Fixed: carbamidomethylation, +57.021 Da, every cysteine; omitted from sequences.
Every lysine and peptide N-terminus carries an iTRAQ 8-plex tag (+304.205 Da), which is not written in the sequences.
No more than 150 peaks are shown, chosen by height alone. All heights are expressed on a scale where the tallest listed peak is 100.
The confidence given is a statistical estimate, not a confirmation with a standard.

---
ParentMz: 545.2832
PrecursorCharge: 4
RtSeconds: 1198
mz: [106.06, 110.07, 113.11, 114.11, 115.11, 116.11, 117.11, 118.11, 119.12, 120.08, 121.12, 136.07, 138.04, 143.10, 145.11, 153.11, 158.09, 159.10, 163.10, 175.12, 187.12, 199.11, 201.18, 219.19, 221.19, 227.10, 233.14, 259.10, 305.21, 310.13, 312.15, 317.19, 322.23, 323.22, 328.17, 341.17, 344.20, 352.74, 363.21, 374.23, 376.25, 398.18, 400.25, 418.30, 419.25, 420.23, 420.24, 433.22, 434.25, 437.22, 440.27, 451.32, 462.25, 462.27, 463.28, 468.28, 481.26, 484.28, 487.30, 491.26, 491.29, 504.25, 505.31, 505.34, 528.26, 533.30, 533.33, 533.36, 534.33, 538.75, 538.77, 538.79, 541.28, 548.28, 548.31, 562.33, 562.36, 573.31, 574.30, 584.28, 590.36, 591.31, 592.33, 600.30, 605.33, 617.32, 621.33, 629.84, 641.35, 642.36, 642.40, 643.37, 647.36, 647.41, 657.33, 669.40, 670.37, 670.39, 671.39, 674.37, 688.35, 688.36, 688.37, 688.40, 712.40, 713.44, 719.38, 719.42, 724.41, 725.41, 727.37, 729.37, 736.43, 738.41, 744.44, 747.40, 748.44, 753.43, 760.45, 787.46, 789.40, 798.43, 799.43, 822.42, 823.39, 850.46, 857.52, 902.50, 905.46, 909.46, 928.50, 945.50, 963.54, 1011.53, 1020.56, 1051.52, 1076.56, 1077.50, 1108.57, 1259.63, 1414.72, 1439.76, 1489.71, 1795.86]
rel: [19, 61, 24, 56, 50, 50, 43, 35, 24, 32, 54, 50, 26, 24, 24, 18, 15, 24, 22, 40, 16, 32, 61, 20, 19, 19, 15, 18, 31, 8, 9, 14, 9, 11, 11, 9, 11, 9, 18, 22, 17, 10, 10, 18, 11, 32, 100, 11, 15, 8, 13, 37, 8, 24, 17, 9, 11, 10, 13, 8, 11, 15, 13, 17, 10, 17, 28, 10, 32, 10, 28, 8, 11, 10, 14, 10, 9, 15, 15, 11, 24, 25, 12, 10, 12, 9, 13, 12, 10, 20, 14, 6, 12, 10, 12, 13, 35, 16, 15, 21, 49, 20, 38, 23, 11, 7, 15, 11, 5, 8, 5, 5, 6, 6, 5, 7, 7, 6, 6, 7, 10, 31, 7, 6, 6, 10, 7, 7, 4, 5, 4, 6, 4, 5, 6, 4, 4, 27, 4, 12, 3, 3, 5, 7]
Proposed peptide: DLHQYDVTITPEVTSR, probability 0.99
Mods: only the fixed ones
Elemental formula: C88[13C]7H152N25[15N]O32
Error: -10.7 ppm
Matched intensity: 40%
Bond coverage: 13 of 15
Measured neutral mass: 2177.104 Da
Fragment ions:
* 110.07 = imm(H)
* 113.11 = reporter ion
* 114.11 = reporter ion
* 115.11 = reporter ion
* 116.11 = reporter ion
* 117.11 = reporter ion
* 118.11 = reporter ion
* 119.12 = reporter ion
* 121.12 = reporter ion
* 136.07 = imm(Y)
* 158.09 = y(1)-NH3
* 175.12 = y(1)
* 305.21 = cleaved tag
* 363.21 = y(3)
* 420.24 = b(1)
* 462.27 = y(4)
* 481.26 = b(5)^2+
* 505.34 = a(2)
* 533.33 = b(2)
* 538.77 = b(6)^2+
* 573.31 = y(5)-H2O
* 574.30 = y(5)-NH3
* 591.31 = y(5)
* 600.30 = y(11)-H2O^2+
* 629.84 = b(8)-H2O^2+
* 642.40 = a(3)
* 670.37 = y(6)-H2O
* 670.39 = b(3)
* 688.36 = y(6)
* 789.40 = y(7)
* 798.43 = b(4)
* 799.43 = b(4) M+1
* 823.39 = y(14)^2+
* 902.50 = y(8)
* 1076.56 = b(6)
* 1259.63 = b(8)-NH3

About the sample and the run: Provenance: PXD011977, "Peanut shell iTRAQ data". This one is from Arachis hypogaea. Experimental condition: run type: fraction series; material: shell; extract: high-pH reversed-phase peptide fraction; itraq channels: mixed treatment conditions. The protein sample was treated with trypsin for digestion. Data acquired on TripleTOF 5600.